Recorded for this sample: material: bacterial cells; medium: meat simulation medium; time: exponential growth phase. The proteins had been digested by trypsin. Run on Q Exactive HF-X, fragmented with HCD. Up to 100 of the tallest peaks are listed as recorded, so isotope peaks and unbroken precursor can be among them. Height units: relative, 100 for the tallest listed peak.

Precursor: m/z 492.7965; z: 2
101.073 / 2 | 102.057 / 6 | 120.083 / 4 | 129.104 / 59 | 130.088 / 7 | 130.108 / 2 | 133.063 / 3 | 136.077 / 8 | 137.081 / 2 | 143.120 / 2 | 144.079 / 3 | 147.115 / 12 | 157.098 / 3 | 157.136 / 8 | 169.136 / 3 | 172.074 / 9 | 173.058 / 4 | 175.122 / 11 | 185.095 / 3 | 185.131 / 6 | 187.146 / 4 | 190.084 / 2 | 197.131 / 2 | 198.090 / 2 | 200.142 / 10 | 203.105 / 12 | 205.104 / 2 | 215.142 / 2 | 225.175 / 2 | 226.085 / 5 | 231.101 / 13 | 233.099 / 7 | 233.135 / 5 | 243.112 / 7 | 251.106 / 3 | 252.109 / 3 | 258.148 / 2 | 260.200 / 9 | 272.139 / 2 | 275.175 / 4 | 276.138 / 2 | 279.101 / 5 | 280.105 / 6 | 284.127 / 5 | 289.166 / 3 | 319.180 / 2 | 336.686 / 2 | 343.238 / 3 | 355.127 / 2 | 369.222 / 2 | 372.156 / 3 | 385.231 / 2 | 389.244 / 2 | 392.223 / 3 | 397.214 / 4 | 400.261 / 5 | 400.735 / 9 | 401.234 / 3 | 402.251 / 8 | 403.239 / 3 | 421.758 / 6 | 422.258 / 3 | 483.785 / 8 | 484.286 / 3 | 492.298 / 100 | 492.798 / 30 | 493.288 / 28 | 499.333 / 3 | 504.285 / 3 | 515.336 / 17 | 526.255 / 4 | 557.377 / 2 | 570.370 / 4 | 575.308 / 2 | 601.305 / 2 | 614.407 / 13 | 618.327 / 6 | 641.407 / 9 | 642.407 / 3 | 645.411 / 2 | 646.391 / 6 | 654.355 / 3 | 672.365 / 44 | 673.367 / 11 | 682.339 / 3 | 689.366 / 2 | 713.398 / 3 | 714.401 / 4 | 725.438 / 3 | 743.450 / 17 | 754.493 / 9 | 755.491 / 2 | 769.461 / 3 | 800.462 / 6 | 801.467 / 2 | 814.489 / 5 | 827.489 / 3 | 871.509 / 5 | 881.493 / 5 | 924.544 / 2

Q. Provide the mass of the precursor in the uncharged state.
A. From (m/z − 1.00728) × 2 we get 983.578 Da.

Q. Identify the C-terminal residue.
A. Lysine [K].

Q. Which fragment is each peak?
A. 102.057 Imm-E, 129.104 y1-H2O, 130.088 y1-NH3, 130.108 y1-H2O isotope, 147.115 y1, 203.105 a2, 231.101 b2, 343.238 y3, 397.214 b4-H2O, 400.261 y4, 492.798 precursor++, 499.333 y5, 570.370 y6, 641.407 y7, 642.407 y7 isotope, 754.493 y8, 755.491 y8 isotope

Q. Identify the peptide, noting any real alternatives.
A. TEIAAVGPVK
Estimated confidence: very strong